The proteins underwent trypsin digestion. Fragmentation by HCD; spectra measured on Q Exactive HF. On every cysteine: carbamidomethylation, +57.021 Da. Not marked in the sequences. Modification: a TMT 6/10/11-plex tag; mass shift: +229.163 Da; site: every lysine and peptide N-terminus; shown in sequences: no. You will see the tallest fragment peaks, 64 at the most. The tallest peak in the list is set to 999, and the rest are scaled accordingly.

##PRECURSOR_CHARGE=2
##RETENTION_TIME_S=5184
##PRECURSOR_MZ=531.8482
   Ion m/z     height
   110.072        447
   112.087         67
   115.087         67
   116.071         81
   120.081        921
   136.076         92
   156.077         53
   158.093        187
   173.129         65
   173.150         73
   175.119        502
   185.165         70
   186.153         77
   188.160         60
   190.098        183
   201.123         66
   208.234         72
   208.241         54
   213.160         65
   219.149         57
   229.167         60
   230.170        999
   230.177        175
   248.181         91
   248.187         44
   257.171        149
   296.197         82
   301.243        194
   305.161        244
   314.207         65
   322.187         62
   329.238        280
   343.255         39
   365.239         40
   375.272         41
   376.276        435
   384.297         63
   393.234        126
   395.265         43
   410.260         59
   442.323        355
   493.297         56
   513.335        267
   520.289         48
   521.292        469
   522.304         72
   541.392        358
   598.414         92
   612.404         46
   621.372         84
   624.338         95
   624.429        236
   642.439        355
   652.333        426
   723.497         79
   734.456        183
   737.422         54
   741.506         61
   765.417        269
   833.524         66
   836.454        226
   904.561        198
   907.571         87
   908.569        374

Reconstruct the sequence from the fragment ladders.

Precursor record: m/z 531.8482 | charge 2+ | neutral mass 1061.682 Da.

The y ions, taken from the C-terminus, build up from water plus a proton (19.018):
y1 175.119: +156.101 = R
y2 322.187: +147.068 = F
y4 522.304: +200.117 = a gap that could be L/I + S, or T + V
y5 621.372: +99.068 = V
y6 734.456: +113.084 = L/I
Gap between the last y ion and the whole peptide (MH+): 328.23 = V with the terminal +229.16

b series read N-terminus first; origin at a proton (1.007):
b1 329.238: +328.231 = V with the terminal +229.16
b2 442.323: +113.085 = L/I
b3 541.392: +99.069 = V
b4 642.439: +101.047 = T
b5 741.506: +99.067 = V
MH+ minus water minus the last b ion: 303.17 = a gap that could be F + R

With a calculated mass of 1061.680 Da, VLVTVFR is the matched peptide. The ladders do not distinguish L from I.

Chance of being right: 99%
Assignments: y1 = 175.119 | y2 = 322.187 | y4 = 522.304 | y5 = 621.372 | y6 = 734.456 | b1 = 329.238 | b2 = 442.323 | b3 = 541.392 | b4 = 642.439 | b5 = 741.506 | y1-NH3 = 158.093 | y2-NH3 = 305.161 | b4-H2O = 624.429 | b5-H2O = 723.497 | a1 = 301.243 | int(LVT-H2O) = 296.197 | int(LVT) = 314.207 | immonium R-NH3 = 112.087 | immonium F = 120.081 | tag ion = 230.170